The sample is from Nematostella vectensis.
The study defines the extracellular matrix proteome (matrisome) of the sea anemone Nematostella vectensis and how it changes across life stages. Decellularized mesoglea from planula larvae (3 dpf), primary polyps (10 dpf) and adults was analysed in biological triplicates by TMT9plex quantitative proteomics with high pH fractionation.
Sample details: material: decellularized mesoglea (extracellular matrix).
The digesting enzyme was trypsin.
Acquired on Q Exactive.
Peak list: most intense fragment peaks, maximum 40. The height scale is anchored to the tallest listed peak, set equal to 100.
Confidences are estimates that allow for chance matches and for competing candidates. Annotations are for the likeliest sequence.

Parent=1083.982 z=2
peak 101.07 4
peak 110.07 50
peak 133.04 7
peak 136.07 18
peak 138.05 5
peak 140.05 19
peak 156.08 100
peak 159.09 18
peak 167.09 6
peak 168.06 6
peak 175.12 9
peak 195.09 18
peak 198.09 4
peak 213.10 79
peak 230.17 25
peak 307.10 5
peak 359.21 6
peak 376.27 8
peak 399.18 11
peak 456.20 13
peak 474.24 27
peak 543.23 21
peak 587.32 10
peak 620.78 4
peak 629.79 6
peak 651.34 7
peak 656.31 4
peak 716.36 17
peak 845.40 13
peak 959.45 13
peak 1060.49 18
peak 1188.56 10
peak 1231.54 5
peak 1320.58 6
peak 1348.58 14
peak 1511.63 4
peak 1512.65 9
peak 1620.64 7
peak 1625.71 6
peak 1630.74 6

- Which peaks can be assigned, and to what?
  156.08,y1
213.10,y2
399.18,y3
456.20,y4
543.23,y5
656.31,y6
359.21,b1
474.24,b2
587.32,b3
716.36,b4
845.40,b5
959.45,b6
1060.49,b7
1188.56,b8
1348.58,b9
1511.63,b10
195.09,y2-H2O
1320.58,a9
101.07,imm Q
110.07,imm H
133.04,imm C(cam)
136.07,imm Y
159.09,imm W
230.17,tag ion

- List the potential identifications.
  (tmt)-EDLEENTQC(cam)YISGWGH (prob. 0.99)

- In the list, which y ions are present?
  y1, y2, y3, y4, y5 and y6.

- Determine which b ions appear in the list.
  b1, b2, b3, b4, b5, b6, b7, b8, b9 and b10.

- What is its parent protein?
  Peptidase S1 domain-containing protein (NEMVEDRAFT_v1g236044, A7SX50), residues 170 to 185.